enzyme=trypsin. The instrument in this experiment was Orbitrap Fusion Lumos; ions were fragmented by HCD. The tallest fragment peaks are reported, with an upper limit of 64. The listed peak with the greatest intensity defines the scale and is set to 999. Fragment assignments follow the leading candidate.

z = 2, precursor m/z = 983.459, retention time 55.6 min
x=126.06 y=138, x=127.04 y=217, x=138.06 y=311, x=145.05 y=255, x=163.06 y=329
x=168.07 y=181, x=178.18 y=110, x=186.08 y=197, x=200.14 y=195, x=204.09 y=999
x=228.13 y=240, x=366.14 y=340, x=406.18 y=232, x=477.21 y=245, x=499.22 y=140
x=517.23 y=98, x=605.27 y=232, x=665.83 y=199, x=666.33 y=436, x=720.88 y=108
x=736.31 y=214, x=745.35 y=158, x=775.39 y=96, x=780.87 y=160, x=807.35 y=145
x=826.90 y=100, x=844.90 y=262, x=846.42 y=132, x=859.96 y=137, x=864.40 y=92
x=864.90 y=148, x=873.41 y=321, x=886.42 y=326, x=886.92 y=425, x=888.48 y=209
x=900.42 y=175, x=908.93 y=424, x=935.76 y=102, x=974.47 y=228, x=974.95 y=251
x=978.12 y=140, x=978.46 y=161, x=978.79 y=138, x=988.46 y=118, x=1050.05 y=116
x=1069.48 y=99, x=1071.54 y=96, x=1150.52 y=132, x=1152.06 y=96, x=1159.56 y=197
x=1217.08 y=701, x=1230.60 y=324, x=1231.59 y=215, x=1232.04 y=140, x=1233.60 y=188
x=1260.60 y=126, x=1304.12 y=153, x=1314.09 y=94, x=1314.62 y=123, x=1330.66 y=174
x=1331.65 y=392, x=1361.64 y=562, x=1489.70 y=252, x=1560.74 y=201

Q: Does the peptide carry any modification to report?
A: No.

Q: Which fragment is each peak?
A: 406.18 [y4+] | 477.21 [y5+ +A] | 605.27 [y7+ +GA] | 736.31 [y8+ +M] | 807.35 [y9+ +A] | 775.39 [b7+] | 846.42 [b8+ +A] | 1159.56 [b11+ +QNA] | 1230.60 [b12+ +A] | 1361.64 [b13+ +M] | 1489.70 [b15+ +GA] | 745.35 [b15++] | 1560.74 [b16+ +A] | 780.87 [b16++] | 844.90 [b17++ +Q] | 873.41 [b18++ +G] | 908.93 [b19++ +A] | 864.40 [b18-H2O++] | 864.90 [b18-NH3++] | 900.42 [b19-NH3++] | 974.95 [parent-NH3++]

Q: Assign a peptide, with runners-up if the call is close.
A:
#1 NPHVQQAAQNAAMGAAQGAM: very strong